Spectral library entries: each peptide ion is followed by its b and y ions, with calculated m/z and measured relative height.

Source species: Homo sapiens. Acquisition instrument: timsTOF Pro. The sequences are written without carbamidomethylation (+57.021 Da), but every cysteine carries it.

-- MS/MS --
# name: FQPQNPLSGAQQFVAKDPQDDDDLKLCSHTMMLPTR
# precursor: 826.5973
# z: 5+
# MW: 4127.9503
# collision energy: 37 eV
peak_mz, Abund, label
276.134, 52, b2
373.219, 47, y3
425.220, 32, y7^2
486.303, 89, y4
501.246, 45, b4
537.265, 63, y9^2
615.289, 63, b5
617.280, 67, y10^2
617.344, 50, y5
673.823, 61, y11^2
712.341, 45, b6
748.384, 97, y6
825.425, 67, b7
849.432, 19, y7
851.925, 79, y14^2
909.439, 59, y15^2
986.491, 40, y8
1024.466, 15, y17^2
1040.516, 58, b10
1073.523, 36, y9
1088.495, 18, y18^2
1099.037, 57, b20^2
1137.022, 56, y19^2
1194.535, 68, y20^2
1233.554, 55, y10
1271.578, 31, b23^2
1294.101, 100, y22^2

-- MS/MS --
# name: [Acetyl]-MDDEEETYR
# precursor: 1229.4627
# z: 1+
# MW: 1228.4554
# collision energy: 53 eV
peak_mz, Abund, label
404.112, 75, b3
533.155, 100, b4
662.197, 71, b5
697.315, 93, y5
826.358, 64, y6
892.288, 7, b7
941.385, 75, y7

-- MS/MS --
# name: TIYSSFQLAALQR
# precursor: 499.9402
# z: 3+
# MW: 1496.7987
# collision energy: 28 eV
peak_mz, Abund, label
303.178, 60, y2
416.262, 100, y3
487.299, 53, y4
558.336, 88, y5
671.420, 72, y6